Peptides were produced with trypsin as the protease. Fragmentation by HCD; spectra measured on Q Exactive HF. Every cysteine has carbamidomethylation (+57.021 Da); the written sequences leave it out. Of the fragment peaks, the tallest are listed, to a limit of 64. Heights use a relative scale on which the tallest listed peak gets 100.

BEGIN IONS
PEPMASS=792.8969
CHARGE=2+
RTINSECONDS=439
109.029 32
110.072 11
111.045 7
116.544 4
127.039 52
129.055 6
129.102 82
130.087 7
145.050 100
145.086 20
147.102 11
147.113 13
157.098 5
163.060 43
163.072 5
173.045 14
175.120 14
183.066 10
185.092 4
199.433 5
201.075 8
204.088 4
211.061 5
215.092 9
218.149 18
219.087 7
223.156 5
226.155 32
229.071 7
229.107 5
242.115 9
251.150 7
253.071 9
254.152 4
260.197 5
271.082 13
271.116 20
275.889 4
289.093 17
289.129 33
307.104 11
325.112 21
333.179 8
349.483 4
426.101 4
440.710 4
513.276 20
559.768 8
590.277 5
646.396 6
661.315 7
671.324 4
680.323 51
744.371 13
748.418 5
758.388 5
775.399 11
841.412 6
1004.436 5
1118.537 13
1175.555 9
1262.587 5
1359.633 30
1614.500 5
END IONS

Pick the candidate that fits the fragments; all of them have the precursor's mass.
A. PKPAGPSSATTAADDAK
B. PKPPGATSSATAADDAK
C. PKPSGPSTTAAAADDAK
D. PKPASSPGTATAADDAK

Answer: C
Tally of matched b and y ions: 9 for A, 9 for B, 13 for C and 9 for D.

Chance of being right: 99%
Fragment ions: y1-H2O 129.10, y1-NH3 130.09, y1 147.11, y2 218.15, b2 226.16, internal PSG 242.12, y3 333.18, y12^2 559.77, y6 590.28, y7 661.32, y15-H2O^2 671.32, y15^2 680.32, y16^2 744.37, y12 1118.54, y13 1175.56, y14 1262.59, y15 1359.63